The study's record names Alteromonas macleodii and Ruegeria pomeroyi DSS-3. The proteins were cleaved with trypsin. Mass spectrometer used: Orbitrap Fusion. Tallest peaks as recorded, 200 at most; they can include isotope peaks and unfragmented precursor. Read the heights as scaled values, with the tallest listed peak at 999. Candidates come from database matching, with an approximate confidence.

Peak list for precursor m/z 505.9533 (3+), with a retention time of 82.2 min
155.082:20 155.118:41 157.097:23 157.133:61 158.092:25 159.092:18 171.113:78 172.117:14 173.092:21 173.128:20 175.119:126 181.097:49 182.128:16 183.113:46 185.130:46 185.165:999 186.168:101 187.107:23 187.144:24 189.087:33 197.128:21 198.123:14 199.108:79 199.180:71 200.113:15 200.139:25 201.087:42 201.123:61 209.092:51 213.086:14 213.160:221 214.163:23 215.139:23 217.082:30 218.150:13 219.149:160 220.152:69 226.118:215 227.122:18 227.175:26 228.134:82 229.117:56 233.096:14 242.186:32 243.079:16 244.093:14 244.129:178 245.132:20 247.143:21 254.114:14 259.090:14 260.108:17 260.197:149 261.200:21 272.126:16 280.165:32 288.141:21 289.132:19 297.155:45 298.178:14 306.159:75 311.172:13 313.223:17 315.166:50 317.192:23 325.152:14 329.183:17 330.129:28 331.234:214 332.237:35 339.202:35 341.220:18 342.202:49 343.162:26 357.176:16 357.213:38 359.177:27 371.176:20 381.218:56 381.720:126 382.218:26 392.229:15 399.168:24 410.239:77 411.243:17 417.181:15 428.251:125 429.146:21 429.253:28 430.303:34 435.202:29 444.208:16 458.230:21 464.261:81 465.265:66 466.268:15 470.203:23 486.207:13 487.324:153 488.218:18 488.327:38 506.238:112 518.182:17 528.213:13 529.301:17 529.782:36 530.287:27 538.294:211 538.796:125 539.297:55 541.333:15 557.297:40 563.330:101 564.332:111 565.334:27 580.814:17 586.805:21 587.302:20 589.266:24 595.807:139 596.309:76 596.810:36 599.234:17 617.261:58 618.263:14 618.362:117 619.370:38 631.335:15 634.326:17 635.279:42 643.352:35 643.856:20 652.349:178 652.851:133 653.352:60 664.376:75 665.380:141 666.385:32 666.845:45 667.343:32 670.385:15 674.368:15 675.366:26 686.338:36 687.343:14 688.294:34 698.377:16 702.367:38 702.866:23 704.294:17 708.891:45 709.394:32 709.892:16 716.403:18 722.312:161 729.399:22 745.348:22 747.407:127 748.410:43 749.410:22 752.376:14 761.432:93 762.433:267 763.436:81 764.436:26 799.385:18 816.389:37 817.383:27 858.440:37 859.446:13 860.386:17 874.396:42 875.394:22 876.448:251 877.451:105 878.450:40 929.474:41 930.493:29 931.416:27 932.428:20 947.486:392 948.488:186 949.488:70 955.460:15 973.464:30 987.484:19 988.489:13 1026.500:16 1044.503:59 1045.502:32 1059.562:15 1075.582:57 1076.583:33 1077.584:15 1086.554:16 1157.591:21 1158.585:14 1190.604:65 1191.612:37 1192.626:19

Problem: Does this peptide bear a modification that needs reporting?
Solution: Nope.

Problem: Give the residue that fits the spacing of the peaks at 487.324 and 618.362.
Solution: The residue mass of methionine (M) is 131.040, which matches the gap of 131.038.

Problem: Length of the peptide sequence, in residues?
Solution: Its length is 14 residues.

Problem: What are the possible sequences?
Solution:
#1 VILDKAEEMGVALK, 99%

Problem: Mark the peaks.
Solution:
157.097 internal-GV
157.133 internal-AL-CO
171.113 internal-VA
172.117 internal-VA+i
173.092 internal-AE-CO
185.130 internal-AL
185.165 a2
186.168 a2+i
199.180 internal-IL-CO
200.139 internal-KA
201.087 internal-AE
201.123 internal-LD-CO
213.160 b2
214.163 b2+i
227.175 internal-IL
228.134 internal-GVA
229.117 internal-LD
242.186 y2-H2O
244.129 internal-DK
245.132 internal-DK+i
259.090 internal-EE
260.197 y2
261.200 y2+i
311.172 internal-KAE-H2O
313.223 y3-H2O
315.166 internal-DKA
329.183 internal-KAE
330.129 internal-AEE
331.234 y3
332.237 y3+i
341.220 internal-GVAL
357.213 internal-LDK
359.177 internal-MGVA
417.181 internal-EMGV
428.251 internal-LDKA
429.253 internal-LDKA+i
430.303 y4
444.208 internal-DKAE
487.324 y5
488.327 y5+i
529.782 y10-NH3^2
530.287 y10-NH3^2+i
538.294 y10^2
538.796 y10^2+i
539.297 y10^2+2i
586.805 y11-H2O^2
587.302 y11-H2O^2+i
595.807 y11^2
596.309 y11^2+i
596.810 y11^2+2i
618.362 y6
619.370 y6+i
652.349 y12^2
652.851 y12^2+i
653.352 y12^2+2i
708.891 y13^2
709.394 y13^2+i
709.892 y13^2+2i
729.399 y7-H2O
747.407 y7
748.410 y7+i
749.410 y7+2i
858.440 y8-H2O
859.446 y8-H2O+i
876.448 y8
877.451 y8+i
878.450 y8+2i
929.474 y9-H2O
947.486 y9
948.488 y9+i
949.488 y9+2i
1075.582 y10
1076.583 y10+i
1077.584 y10+2i
1086.554 b10
1190.604 y11
1191.612 y11+i
Probable second peptide in the scan: IVELADGVSEAEMR [z=3] - y1 175.119, y2 306.159, b3 342.202, y3 435.202, y4 506.238, y5 635.279, b7 698.377, y6 722.312